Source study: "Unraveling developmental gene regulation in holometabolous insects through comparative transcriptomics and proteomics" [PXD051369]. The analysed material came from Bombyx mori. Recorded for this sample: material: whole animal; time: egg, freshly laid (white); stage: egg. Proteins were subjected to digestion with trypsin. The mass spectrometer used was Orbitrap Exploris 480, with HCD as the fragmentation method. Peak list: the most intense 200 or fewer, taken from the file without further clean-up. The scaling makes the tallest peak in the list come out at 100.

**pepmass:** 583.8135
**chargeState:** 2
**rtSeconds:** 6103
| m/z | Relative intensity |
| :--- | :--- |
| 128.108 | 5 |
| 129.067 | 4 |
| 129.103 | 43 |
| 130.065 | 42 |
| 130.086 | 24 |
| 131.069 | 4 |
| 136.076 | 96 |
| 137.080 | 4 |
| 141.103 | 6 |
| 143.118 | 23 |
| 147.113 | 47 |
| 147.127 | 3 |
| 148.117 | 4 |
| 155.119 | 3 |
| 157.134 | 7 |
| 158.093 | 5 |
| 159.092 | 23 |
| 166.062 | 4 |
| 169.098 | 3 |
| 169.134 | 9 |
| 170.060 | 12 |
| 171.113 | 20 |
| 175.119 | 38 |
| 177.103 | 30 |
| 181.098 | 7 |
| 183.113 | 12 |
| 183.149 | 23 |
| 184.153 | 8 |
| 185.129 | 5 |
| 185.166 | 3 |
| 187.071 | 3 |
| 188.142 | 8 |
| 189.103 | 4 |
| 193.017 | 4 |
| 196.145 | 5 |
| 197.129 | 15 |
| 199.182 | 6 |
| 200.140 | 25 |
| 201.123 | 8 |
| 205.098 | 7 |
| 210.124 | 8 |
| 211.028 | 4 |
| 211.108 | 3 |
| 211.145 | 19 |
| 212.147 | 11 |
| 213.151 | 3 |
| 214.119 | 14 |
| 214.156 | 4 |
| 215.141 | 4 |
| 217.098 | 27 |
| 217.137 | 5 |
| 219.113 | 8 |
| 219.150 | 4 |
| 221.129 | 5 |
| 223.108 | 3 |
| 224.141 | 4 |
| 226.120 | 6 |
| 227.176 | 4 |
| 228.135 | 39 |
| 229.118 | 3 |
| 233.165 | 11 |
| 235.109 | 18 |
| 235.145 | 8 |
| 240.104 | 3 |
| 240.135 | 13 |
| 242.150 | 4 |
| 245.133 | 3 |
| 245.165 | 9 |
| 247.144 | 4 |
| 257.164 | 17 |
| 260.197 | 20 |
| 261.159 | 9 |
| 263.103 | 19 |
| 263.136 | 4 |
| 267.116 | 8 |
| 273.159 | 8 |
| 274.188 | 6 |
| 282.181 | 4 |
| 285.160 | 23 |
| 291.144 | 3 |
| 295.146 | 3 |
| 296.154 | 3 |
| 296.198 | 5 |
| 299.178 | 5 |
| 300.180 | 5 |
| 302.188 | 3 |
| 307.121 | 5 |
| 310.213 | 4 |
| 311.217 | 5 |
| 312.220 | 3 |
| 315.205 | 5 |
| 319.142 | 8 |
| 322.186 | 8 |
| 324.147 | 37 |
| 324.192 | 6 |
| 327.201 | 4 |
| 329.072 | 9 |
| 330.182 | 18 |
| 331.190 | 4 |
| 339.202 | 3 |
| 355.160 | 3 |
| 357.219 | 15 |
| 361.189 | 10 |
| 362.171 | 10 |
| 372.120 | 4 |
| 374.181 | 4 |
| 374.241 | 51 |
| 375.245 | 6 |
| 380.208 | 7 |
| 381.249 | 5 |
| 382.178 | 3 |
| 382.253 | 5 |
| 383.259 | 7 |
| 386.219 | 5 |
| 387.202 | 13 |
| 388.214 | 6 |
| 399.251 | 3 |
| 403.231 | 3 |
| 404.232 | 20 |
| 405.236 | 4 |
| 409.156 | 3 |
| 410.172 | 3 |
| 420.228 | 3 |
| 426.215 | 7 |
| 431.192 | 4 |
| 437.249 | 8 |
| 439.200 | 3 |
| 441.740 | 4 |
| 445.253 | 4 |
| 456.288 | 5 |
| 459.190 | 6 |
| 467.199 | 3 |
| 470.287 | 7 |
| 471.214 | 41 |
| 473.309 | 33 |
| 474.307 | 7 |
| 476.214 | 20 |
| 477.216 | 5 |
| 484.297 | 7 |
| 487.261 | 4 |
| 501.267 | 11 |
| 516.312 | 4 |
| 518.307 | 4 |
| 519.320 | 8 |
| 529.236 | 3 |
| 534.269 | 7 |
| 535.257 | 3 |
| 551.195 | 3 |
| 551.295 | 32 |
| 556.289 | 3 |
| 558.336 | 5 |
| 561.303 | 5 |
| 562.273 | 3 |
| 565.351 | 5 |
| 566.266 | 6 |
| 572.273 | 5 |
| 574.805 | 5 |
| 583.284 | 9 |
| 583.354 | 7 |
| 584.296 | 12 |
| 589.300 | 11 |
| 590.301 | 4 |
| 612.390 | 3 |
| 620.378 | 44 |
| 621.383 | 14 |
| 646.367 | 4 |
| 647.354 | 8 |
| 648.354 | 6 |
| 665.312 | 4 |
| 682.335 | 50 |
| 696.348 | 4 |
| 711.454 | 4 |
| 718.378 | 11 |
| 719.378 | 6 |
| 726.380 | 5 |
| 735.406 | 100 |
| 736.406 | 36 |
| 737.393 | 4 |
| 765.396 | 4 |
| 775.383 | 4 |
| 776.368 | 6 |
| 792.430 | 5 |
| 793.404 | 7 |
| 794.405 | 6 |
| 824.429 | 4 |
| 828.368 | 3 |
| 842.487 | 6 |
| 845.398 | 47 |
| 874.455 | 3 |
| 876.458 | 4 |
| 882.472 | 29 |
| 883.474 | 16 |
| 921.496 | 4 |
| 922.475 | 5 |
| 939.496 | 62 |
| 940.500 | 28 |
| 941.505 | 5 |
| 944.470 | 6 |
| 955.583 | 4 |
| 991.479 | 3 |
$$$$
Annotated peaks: y1+ +K = 147.113, y2+ +I = 260.197, y3+ +N = 374.241, y4+ +V = 473.309, y5+ +F = 620.378, y6+ +N[Deamidated] = 735.406, y7+ +F = 882.472, y7++ = 441.740, y8+ +G = 939.496, b3+ +GGL = 228.135, b4+ +G = 285.160, y1-H2O+ = 129.103, y1-NH3+ = 130.086, y4-NH3+ = 456.288, y6-NH3+ = 718.378, y8-NH3+ = 922.475, b3-H2O+ = 210.124, b8-H2O+ = 775.383, b8-NH3+ = 776.368, a3+ = 200.140, precursor-H2O++ = 574.805, internal VNI = 327.201, internal FVN = 361.189, internal N[Deamidated]FV = 362.171, internal FN[Deamidated]F = 410.172, internal N[Deamidated]FVN = 476.214, y1+ iso1 = 148.117, y3+ iso1 = 375.245, internal N[Deamidated]FVN iso1 = 477.216, y5+ iso1 = 621.383, y6-NH3+ iso1 = 719.378, y6+ iso1 = 736.406, y7+ iso1 = 883.474, y8+ iso1 = 940.500, y8+ iso2 = 941.505
Likeliest peptide: GGLGFN[Deamidated]FVNIK (secure)
Formula: C55H83N13O15 | Share of listed intensity explained: 34% | Cleavages seen: 8 of 10 | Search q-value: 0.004